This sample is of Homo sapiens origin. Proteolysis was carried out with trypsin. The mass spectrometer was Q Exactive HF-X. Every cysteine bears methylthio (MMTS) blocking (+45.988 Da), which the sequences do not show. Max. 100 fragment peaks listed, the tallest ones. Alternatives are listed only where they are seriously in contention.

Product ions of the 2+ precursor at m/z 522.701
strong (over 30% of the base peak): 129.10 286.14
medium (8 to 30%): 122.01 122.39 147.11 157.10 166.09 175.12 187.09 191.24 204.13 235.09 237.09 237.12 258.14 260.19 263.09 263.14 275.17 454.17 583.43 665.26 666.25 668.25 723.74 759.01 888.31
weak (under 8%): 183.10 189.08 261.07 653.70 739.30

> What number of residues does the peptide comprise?
Its length is 10 residues.

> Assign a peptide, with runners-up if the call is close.
GVCSCVEAGK
How sure: 99%

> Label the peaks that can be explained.
147.11: y1 +K
204.13: y2 +G
275.17: y3 +A
739.30: y7
888.31: y8 +C
157.10: b2 +GV
258.14: y3-NH3
129.10: a2

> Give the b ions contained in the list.
b2.

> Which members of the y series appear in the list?
y1, y2, y3, y7 and y8.